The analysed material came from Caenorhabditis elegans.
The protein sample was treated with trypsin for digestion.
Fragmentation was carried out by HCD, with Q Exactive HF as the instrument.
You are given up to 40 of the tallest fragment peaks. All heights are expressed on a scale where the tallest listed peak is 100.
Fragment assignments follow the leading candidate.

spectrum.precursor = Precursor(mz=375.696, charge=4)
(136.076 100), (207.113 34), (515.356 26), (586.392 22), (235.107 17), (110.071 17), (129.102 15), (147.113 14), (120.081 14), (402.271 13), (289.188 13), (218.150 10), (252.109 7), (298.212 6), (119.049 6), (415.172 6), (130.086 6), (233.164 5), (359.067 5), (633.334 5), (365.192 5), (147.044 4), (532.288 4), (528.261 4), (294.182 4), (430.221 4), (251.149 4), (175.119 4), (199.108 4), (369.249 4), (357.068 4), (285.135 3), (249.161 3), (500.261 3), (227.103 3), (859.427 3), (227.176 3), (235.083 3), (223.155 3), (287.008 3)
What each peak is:
mz,ion
147.11,y_1 +K
294.18,y_2 +F
532.29,y_4 +TH
633.33,y_5 +T
859.43,y_7 +PE
430.22,y_7++
528.26,b_4
129.10,y_1-H2O
130.09,y_1-NH3
249.16,a_2
500.26,a_4
199.11,int(PE-CO)
223.16,int(HL-CO)
227.10,int(PE)
251.15,int(HL)
252.11,int(NH)
285.14,int(HF)
365.19,int(NHL)
415.17,int(YNH)
110.07,H immonium
120.08,F immonium
136.08,Y immonium
Shortlist:
1. LYNHLPETTHFK - near certain
Matched intensity: 56%; Bond coverage: 6 of 11; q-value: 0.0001; Protein match: Ras GTPase-activating protein-binding protein gtbp-1 (gtbp-1, Q21351); Order not fixed by the main ion series: L1-H4, P6-E7, T9-H10
Probable second peptide in the scan: YAILAAK [z=2] - y_2 218.15, b_2 235.11, y_3 289.19, y_4 402.27, y_5 515.36, y_6 586.39